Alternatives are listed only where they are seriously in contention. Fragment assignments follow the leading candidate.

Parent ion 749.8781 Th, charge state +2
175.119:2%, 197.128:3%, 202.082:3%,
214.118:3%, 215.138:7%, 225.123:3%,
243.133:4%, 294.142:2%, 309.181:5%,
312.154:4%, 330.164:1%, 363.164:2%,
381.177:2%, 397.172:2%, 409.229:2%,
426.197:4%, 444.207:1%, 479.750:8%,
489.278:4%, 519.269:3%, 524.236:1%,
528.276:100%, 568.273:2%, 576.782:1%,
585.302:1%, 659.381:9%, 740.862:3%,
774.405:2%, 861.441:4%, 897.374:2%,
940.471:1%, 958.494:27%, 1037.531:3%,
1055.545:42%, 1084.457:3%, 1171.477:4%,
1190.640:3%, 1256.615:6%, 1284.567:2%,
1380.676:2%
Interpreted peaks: [(175.119, "y1 +R"), (489.278, "y4 +SNL"), (659.381, "y6 +GI"), (774.405, "y7 +D"), (861.441, "y8 +S"), (958.494, "y9 +P"), (479.750, "y9 2+"), (1055.545, "y10 +P"), (528.276, "y10 2+"), (585.302, "y11 2+ +N"), (1256.615, "y12 +S"), (243.133, "b2 +EL"), (330.164, "b3 +S"), (444.207, "b4 +N"), (940.471, "y9-H2O"), (1037.531, "y10-H2O"), (519.269, "y10-H2O 2+"), (576.782, "y11-NH3 2+"), (225.123, "b2-H2O"), (312.154, "b3-H2O"), (426.197, "b4-H2O"), (524.236, "b5-NH3"), (215.138, "a2"), (202.082, "internal-SN"), (397.172, "internal-PPSD")]
Peptide candidates: {"ELSNPPSDGISNLR": "99%"}
Precursor mass error: -0.5 ppm; Matched intensity: 87%; Cleavages seen: 9 of 13; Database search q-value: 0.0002; Neutral mass: 1497.742 Da

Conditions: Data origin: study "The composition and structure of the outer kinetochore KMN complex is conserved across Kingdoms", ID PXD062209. In terms of species, the sample is from Arabidopsis thaliana. Experimental condition: material: cell suspension culture; extract: GSrhino affinity purification, on-bead digest. Enzyme: trypsin. What were the spectra measured on? Q Exactive.